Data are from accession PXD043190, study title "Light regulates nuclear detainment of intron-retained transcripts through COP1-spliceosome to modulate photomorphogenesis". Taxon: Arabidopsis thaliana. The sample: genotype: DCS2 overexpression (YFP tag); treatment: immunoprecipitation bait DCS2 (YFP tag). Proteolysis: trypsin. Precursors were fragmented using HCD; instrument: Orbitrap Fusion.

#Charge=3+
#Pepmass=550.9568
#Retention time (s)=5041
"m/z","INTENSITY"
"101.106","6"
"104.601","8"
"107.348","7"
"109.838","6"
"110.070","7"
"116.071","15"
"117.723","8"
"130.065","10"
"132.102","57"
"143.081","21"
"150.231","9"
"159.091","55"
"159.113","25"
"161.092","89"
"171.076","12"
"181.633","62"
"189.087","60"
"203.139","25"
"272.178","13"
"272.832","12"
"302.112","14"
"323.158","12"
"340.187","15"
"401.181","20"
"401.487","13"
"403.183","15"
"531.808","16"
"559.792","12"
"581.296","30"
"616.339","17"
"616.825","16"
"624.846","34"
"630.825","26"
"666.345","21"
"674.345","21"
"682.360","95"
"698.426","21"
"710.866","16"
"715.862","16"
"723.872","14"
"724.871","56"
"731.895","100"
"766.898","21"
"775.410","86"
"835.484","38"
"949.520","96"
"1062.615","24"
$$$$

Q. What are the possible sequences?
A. TSVDWINHRPIEAL
Confidence: very strong, 99%

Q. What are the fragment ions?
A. imm. H at 110.07, y1 at 132.10, imm. W at 159.09, a2 at 161.09, b2-H2O at 171.08, b2 at 189.09, y2 at 203.14, internal DW at 302.11, internal PIE at 340.19, internal VDW at 401.18, b4 at 403.18, y9++ at 531.81, y10-NH3++ at 616.34, y10++ at 624.85, y11++ at 682.36, y6 at 698.43, b12-H2O++ at 715.86, b12++ at 724.87, y12++ at 731.90, y13-NH3++ at 766.90, y13++ at 775.41, y7 at 835.48, y8 at 949.52, y9 at 1062.62

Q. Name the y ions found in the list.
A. y1, y2, y6, y7, y8, y9, y10, y11, y12 and y13.

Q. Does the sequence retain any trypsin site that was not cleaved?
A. No missed cleavages.

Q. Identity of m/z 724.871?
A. The ion observed at m/z 724.871 is b12++. It represents the first 12 residues (TSVDWINHRPIE), charge 2+.

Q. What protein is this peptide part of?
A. At1g70770 (F15H11.2, Q9S791), residues 218 to 231; it is shared, with other genes numbering 2.